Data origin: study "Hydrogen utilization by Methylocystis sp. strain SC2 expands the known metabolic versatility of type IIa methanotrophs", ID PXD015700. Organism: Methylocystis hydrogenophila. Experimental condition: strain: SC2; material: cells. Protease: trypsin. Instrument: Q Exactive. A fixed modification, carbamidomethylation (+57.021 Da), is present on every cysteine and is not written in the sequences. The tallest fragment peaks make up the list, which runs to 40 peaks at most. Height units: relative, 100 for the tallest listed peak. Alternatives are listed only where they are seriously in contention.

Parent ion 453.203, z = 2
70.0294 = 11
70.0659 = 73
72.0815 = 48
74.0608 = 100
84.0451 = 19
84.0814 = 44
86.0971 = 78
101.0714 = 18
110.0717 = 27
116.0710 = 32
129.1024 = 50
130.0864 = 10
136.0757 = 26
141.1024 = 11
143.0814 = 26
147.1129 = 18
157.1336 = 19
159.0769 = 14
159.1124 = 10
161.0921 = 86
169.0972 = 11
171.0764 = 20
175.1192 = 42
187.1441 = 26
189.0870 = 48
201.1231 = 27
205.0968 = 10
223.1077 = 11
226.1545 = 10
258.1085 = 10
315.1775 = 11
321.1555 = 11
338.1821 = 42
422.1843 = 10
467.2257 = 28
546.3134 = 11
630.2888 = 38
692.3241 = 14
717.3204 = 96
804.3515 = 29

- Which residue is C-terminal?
  It is arginine (R).

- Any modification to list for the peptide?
  No modifications to list.

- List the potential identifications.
  TSSYEYR
Probability correct: 0.99
Alternative assignments: none found

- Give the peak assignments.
  - y1, 175.12
- y2, 338.18
- y3, 467.23
- y4, 630.29
- y5, 717.32
- y6, 804.35
- b2, 189.09
- y2-17, 321.16
- b2-18, 171.08
- b3-18, 258.11
- a1, 74.06
- a2, 161.09
- imm. E-18, 84.05
- imm. Y, 136.08